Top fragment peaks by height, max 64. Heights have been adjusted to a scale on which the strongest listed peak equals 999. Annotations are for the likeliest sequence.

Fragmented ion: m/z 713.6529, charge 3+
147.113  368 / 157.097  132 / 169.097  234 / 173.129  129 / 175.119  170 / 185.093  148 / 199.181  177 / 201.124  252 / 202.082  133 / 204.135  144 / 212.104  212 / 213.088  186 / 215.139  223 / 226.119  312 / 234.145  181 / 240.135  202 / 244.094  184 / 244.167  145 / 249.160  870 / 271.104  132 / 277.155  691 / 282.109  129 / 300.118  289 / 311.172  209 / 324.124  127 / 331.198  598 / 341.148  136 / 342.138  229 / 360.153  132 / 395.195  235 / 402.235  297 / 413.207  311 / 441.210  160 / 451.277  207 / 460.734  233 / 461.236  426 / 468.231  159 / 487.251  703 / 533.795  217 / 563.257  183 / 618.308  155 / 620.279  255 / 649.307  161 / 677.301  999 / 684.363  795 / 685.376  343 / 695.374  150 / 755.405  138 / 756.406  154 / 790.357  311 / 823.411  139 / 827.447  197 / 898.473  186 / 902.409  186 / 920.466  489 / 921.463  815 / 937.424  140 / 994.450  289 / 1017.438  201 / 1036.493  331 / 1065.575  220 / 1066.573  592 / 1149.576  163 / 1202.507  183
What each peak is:
y1: 147.113
y3-H2O++: 157.097
GGP internal: 212.104
y2: 234.145
y3: 331.198
PQD internal: 341.148
b3-NH3: 342.138
y4: 402.235
b5: 563.257
y6: 618.308
b6: 620.279
a7: 649.307
b7: 677.301
y8: 790.357
b9: 902.409
y9: 937.424
y10: 994.450
b10: 1017.438
b12: 1202.507
Best match: RDSGFGGPQDQGFGDTDAPSK
Assignment confidence: very high, 99%
Mods: none; Elemental formula: C89H131N27O35; Calculated mass: 2137.9301 Da; Precursor error: +3.2 ppm; Source protein: ATP-dependent RNA helicase glh-4 (glh-4, O76743); Position in protein: 498-518; Taxon: Caenorhabditis elegans; Residues whose order the peaks leave open: R1-F5, P8-Q9, G14-D15, T16-D17

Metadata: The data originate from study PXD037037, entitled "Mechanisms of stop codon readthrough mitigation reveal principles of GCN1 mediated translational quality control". The study covers Caenorhabditis elegans and Homo sapiens. The digest was prepared with trypsin. Fragmentation was carried out by HCD, with Q Exactive HF as the instrument.